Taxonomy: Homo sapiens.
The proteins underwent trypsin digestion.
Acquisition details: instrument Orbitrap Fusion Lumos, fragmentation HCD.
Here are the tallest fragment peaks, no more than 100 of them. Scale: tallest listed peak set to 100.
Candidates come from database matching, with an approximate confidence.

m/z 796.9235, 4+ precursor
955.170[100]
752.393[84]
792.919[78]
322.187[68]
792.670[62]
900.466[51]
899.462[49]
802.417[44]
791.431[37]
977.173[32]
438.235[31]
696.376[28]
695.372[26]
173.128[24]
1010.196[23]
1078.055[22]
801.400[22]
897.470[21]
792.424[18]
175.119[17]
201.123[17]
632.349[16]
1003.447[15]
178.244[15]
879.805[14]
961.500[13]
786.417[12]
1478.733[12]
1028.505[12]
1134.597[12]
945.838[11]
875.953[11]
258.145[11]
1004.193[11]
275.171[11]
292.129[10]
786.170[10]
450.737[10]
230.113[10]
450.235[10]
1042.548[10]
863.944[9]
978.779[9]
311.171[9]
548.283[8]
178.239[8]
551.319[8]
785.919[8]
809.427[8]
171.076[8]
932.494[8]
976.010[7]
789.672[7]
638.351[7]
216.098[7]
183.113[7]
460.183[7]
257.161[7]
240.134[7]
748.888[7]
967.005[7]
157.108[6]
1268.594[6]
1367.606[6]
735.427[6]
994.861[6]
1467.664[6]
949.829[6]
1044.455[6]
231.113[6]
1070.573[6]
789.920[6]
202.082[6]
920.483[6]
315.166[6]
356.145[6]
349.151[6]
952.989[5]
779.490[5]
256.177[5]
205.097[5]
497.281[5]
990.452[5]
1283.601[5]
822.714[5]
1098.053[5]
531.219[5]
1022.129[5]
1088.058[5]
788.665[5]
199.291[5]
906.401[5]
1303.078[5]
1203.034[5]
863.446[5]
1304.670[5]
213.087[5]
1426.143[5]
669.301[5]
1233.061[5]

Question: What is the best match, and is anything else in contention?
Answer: RVPGSPTNLANRQPDFISFGLVGGRPEFR [99%]

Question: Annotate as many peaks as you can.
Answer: 157.108 is y1-H2O, 173.128 is internal IS-CO, 175.119 is y1, 183.113 is internal IS-H2O, 201.123 is internal IS, 205.097 is internal FG, 213.087 is internal PD, 216.098 is internal TN, 256.177 is b2, 292.129 is internal SFG, 322.187 is y2, 450.737 is y8-NH3++, 497.281 is b5, 548.283 is y4, 632.349 is b12++, 696.376 is b13++, 791.431 is y14++, 792.424 is precursor-H2O++++, 792.670 is precursor-NH3++++, 792.919 is precursor-NH3++++ iso1, 801.400 is y7-NH3, 802.417 is b15++, 809.427 is b8, 875.953 is b16++, 879.805 is b25+++, 897.470 is y16++, 900.466 is y8-NH3, 932.494 is b17++, 952.989 is y17-NH3++, 955.170 is b27+++, 961.500 is y17++, 967.005 is b18-H2O++, 976.010 is b18++, 977.173 is y27+++, 1004.193 is b28+++, 1010.196 is y28+++, 1070.573 is y10-NH3, 1078.055 is b20++, 1088.058 is y19-NH3++, 1134.597 is b21++, 1304.670 is y12-NH3

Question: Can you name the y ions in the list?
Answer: y1, y2, y4, y14, y16, y17, y27 and y28.

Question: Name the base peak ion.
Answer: That's b27+++ at m/z 955.170, in other words the first 27 residues (RVPGSPTNLANRQPDFISFGLVGGRPE), charge 3+.

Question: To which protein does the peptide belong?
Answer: Basement membrane-specific heparan sulfate proteoglycan core protein (HSPG2, P98160), residues 3708 to 3736.

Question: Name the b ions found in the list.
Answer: b2, b5, b8, b12, b13, b15, b16, b17, b18, b20, b21, b25, b27 and b28.